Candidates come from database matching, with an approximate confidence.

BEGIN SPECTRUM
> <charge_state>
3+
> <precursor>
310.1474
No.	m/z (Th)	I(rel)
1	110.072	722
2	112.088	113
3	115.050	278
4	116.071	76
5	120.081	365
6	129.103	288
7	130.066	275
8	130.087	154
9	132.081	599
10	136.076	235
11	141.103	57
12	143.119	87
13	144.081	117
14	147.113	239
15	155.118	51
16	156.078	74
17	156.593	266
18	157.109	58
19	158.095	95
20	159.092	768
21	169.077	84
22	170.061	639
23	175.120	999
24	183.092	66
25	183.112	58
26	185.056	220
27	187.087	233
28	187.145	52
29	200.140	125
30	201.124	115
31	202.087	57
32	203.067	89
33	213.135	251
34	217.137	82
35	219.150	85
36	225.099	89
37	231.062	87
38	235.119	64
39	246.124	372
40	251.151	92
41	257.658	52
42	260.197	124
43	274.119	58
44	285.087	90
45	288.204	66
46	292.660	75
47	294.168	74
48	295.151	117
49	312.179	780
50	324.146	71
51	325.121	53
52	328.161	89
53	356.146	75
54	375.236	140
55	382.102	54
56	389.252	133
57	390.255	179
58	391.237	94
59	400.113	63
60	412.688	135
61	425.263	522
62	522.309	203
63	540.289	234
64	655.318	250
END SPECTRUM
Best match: SWDDLHR, almost certain, 99%
Error: +0.5 ppm
Matched intensity: 49%
Bonds covered: 5 of 6
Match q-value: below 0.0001
Precursor neutral mass: 927.420 Da
Order not fixed by the main ion series: S1-W2
Labelled peaks:
ion	m/z
y(1)	175.120
y(2)	312.179
W immonium	159.092
H immonium	110.072
y(3)	425.263
a(2)	246.124
y(2)²⁺	156.593
y(3)²⁺	213.135
y(5)	655.318
y(4)	540.289
y(6)-NH3²⁺	412.688
y(2)-NH3	295.151
R-NH3 immonium	112.088
y(1)-NH3	158.095
int LH	251.151
y(5)²⁺	328.161
int DD-CO	203.067
int DD	231.062
y(2)-H2O	294.168
y(1)-H2O	157.109
b(2)	274.119

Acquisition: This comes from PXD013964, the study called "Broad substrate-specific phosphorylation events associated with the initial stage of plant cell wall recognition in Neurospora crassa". Species of origin: Neurospora crassa. The sample: strain: FGSC 2489; genotype: wild type; medium: Vogel's salts, pre-grown on 2% sucrose; treatment: D-xylose; dose: 2 mM; time: 2 minute. Proteolysis: trypsin. Spectra from Q Exactive.